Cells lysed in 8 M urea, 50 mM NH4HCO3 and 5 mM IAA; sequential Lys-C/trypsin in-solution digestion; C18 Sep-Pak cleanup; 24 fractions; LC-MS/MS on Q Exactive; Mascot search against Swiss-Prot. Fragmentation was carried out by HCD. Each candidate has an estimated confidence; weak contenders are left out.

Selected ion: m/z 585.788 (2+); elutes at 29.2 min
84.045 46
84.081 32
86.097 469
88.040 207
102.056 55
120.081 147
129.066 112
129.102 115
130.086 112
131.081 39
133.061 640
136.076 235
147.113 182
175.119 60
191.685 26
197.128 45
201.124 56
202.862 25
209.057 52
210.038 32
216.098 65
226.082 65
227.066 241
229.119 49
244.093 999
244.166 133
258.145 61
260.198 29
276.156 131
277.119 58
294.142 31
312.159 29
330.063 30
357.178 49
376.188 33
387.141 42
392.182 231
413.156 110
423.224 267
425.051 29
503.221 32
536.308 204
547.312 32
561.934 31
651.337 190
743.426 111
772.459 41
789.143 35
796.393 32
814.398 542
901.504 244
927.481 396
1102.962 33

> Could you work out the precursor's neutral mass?
1169.561 Da, the result of (m/z minus 1.00728) times 2.

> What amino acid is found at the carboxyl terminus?
That is lysine (K).

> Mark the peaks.
- y1, 147.113
- y2, 276.156
- y3, 423.224
- y4, 536.308
- y5, 651.337
- y6, 814.398
- y7, 927.481
- b2, 244.093
- b3, 357.178
- y1-18, 129.102
- y1-17, 130.086
- y2-18, 258.145
- y6-18, 796.393
- b2-18, 226.082
- b2-17, 227.066
- a1, 88.040
- a2, 216.098
- int DI-28, 201.124
- int DI, 229.119
- int FQ[+0.9840], 277.119
- int DIF, 376.188
- int IYD, 392.182
- imm. Q-17, 84.045
- imm. K-17, 84.081
- imm. L/I, 86.097
- imm. F, 120.081
- imm. Y, 136.076

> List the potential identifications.
DQIYDIFQ[+0.9840]K (prob. 0.99)

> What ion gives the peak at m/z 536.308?
The ion observed at m/z 536.308 is y4. It represents the last 4 residues (IFQK), charge 1+.

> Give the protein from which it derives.
Eukaryotic initiation factor 4A-I (EIF4A1, P60842), residues 194 to 202.

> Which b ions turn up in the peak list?
b2 and b3.